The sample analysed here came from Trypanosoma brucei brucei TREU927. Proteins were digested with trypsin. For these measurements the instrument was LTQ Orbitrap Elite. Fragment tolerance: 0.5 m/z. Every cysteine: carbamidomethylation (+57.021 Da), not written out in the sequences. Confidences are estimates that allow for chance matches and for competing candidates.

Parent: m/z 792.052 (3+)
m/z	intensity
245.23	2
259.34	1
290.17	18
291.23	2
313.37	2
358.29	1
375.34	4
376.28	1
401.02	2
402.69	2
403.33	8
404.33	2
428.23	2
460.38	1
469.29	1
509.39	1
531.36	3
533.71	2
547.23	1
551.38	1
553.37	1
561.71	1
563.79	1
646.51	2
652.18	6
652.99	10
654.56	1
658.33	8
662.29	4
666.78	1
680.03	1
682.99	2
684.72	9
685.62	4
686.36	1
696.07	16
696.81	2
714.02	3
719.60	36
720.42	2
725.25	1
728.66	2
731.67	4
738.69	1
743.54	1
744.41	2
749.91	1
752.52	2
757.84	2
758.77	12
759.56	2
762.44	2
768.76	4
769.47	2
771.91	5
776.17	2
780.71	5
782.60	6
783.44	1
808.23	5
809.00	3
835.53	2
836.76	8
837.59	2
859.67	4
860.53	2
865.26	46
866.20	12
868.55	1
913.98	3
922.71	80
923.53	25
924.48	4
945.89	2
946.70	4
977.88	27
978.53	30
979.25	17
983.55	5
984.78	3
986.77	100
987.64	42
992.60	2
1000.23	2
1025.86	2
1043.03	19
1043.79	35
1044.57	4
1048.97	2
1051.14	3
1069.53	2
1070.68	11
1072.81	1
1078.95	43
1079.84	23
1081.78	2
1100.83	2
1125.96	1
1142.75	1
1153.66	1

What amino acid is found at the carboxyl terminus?
Arginine, written R.

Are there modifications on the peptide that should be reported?
Nope.

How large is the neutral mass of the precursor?
Computed: 2373.134 Da. Method: (m/z − 1.00728) × 3.

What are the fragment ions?
b3: 290.17
b4: 403.33
b4 M+1: 404.33
b5: 531.36
y5: 662.29
y18+++ or b13++: 696.07
y19+++: 719.60
y12++: 758.77
y13++: 808.23
y14++: 836.76
y15++: 865.26
y16++: 922.71
y17-H2O++ or y17-NH3++: 977.88
y8: 983.55
y17++: 986.77
y18++: 1043.03
y19++: 1078.95

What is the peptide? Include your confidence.
AFALQDGGVFFTHPSHEQVMR (prob. 0.99)

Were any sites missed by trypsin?
It has none.

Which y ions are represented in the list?
y5, y8, y12, y13, y14, y15, y16, y17, y18 and y19.

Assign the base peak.
The peak at m/z 986.77 comes from y17++, that is, the last 17 residues (QDGGVFFTHPSHEQVMR), charge 2+.

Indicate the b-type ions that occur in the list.
b3, b4 and b5.